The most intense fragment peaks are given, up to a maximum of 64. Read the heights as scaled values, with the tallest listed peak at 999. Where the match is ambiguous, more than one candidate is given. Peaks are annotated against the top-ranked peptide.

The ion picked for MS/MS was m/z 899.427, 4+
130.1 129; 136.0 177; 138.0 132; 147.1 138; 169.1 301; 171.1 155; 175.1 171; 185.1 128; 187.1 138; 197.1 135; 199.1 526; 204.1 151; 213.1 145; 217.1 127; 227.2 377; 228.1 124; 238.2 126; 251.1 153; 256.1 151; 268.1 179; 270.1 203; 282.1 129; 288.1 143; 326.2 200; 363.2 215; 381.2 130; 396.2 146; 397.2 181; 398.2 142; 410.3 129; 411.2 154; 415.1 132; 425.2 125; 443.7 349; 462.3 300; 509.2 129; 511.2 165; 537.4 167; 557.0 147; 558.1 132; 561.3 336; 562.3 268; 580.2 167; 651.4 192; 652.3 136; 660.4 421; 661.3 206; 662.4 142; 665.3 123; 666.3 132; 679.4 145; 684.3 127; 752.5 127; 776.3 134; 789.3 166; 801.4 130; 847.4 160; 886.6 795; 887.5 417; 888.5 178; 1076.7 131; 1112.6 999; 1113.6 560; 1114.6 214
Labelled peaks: none made
Best hit: unknown

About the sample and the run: Organism of origin: Mus musculus. Mass spectrometer used: Orbitrap Fusion Lumos. The fragment scans are low resolution (about ±0.5 m/z).